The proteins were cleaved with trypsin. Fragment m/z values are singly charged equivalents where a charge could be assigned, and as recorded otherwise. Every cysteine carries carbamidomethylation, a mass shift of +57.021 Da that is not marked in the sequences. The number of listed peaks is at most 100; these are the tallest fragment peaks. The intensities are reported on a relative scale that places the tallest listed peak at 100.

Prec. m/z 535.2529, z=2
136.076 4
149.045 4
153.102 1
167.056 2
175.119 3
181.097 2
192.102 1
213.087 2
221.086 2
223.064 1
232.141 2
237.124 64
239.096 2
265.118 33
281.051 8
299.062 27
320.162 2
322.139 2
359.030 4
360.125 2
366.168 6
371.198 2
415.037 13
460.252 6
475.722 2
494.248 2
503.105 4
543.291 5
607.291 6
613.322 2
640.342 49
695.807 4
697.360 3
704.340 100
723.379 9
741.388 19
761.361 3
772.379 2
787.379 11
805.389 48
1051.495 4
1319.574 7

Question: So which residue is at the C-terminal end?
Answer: Arginine (R).

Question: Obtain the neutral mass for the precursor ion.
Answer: 1068.491 Da, obtained as 2 × (m/z − 1.00728).

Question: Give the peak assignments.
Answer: 704.340 (y6) | 237.124 (a2) | 640.342 (y6-CH4SO) | 805.389 (y7) | 265.118 (b2) | 741.388 (y7-CH4SO) | 787.379 (y7-H2O) | 607.291 (y5) | 366.168 (b3) | 460.252 (y4) | 543.291 (y5-CH4SO) | 136.076 (imm Y) | 175.119 (y1) | 475.722 (y8-H2O^2) | 360.125 (int PM[+15.9949]D) | 232.141 (y2)

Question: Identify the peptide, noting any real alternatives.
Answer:
1. TYTPM[+15.9949]DIGR (99%)